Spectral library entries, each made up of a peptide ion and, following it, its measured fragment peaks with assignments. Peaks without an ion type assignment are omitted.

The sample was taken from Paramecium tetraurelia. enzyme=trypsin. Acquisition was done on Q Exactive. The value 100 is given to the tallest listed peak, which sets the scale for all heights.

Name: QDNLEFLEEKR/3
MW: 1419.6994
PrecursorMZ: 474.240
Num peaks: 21
102.056 22 immonium E
120.081 81 immonium F
175.120 38 y1
272.146 15 y4-18^2
303.215 43 y2
337.696 22 y5^2
340.124 12 b3-18
341.111 38 b3-17
411.229 31 y6^2
432.258 31 y3
453.205 20 b4-18
466.746 43 y7-18^2
468.235 12 precursor-18^3
543.290 15 y4-18
561.300 100 y4
582.251 30 b5-18
674.383 65 y5
729.317 19 b6-18
821.453 50 y6
932.483 9 y7-18
950.496 23 y7
Est. probability: 0.99

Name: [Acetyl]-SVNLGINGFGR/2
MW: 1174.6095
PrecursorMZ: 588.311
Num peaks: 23
102.055 3 a1
120.082 5 immonium F
175.120 7 y1
200.138 9 int. NL-28
211.108 28 b2-18
214.119 31 int. VN
228.134 6 int. NL
229.120 18 b2
232.139 5 y2
325.151 5 b3-18
343.161 24 b3
436.231 9 y4
456.245 6 b4
496.239 5 b5-17
513.271 4 b5
533.251 5 y5-17
550.274 30 y5
663.358 17 y6
703.352 7 y7-17
720.378 100 y7
833.462 21 y8
930.482 12 y9-17
947.507 20 y9
Est. probability: 0.99